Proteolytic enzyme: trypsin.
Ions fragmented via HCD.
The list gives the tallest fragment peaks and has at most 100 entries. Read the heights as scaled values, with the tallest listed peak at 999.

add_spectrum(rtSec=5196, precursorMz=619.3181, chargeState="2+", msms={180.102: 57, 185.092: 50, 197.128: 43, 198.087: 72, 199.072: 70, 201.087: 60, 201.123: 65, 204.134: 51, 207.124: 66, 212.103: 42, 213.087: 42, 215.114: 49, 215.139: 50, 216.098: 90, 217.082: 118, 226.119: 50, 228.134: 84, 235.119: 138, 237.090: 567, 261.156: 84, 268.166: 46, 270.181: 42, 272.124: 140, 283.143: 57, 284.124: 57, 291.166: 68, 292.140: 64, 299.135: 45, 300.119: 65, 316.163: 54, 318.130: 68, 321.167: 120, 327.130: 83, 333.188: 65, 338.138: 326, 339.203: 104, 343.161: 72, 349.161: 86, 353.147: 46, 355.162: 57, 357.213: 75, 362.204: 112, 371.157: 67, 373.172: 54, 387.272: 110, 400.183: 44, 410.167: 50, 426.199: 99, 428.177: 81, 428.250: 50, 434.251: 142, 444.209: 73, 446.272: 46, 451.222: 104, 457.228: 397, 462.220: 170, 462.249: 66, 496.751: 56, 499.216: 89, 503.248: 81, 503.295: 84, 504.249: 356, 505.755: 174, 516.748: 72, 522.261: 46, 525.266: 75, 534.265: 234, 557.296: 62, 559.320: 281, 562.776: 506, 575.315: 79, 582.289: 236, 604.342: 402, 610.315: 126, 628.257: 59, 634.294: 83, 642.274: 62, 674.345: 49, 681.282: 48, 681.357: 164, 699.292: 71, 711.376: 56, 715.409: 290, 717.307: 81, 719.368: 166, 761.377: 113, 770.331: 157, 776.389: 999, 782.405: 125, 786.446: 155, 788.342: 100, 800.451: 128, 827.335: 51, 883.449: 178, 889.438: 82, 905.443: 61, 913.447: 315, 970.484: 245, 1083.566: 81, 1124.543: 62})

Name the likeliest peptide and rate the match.
IGGPHGDTGLTGR [very strong]

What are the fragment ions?
internal GGP at 212.103, y_2-NH3+ at 215.114, b_3+ at 228.134, internal GPH at 292.140, y_3-NH3+ at 316.163, y_3+ at 333.188, internal GGPH at 349.161, a_5+ at 434.251, y_4+ at 446.272, y_9++ at 457.228, b_5+ at 462.249, y_10-H2O++ at 496.751, y_5+ at 503.295, y_10++ at 505.755, y_11++ at 534.265, y_12++ at 562.776, y_6+ at 604.342, precursor-H2O++ at 610.315, b_7+ at 634.294, y_7+ at 719.368, y_8+ at 776.389, b_10+ at 905.443, y_9+ at 913.447, y_12+ at 1124.543